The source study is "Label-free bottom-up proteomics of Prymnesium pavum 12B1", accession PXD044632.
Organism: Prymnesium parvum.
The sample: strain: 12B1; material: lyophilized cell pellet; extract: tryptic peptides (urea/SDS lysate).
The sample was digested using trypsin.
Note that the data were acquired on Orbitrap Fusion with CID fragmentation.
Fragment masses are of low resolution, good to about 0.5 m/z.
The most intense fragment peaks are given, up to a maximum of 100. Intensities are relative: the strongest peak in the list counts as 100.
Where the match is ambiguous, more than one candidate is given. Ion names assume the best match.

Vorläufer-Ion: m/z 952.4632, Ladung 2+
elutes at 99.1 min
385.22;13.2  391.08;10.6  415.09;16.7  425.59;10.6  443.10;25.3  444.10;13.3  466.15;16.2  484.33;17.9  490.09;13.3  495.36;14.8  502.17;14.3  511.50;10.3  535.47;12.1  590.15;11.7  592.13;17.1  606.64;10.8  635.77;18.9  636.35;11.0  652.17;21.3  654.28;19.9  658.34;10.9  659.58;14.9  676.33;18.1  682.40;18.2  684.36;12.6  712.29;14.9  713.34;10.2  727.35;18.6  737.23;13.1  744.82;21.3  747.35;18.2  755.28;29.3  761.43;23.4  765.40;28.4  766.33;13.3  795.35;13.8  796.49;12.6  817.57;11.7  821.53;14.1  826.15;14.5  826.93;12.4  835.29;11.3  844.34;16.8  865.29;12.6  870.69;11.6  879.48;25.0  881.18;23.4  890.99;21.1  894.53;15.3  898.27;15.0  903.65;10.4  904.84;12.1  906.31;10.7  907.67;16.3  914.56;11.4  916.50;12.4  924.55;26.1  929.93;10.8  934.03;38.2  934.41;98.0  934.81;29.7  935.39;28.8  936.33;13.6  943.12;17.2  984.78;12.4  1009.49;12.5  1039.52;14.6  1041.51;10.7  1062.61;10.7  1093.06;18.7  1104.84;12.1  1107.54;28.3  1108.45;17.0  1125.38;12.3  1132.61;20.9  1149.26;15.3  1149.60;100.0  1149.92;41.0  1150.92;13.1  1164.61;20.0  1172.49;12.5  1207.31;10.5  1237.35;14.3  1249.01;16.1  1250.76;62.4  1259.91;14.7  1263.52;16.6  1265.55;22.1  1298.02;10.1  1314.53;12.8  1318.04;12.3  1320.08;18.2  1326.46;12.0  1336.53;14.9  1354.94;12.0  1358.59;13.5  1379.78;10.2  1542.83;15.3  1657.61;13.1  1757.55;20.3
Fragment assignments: y11 = 1149.60, y9-NH3 = 934.41, y12 = 1250.76, b6 = 755.28, y11-NH3 = 1132.61, b5 = 654.28, a6 = 727.35, y5-NH3 = 484.33, y14 = 1542.83, y7 = 659.58, b6-H2O = 737.23, y15 = 1657.61, b11-H2O = 1314.53, b5-H2O = 636.35, y13 = 1379.78
Interpretation: VFDYETPTYESAIAGIK (prob. 90%)
Molecular formula: C88H130N18O29
Calculated monoisotopic mass: 1902.9251 Da
Mass error: -7.0 ppm
Backbone bonds with an ion: 6 of 16
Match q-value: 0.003
Protein match: Calmodulin (AB1Y20_003034, A0AB34JAQ5)
Position in protein: 1032-1048
Organism: Prymnesium parvum
Observed mass: 1902.912 Da
Residues the ladder does not order: V1-F2, P7-E10, S11-K17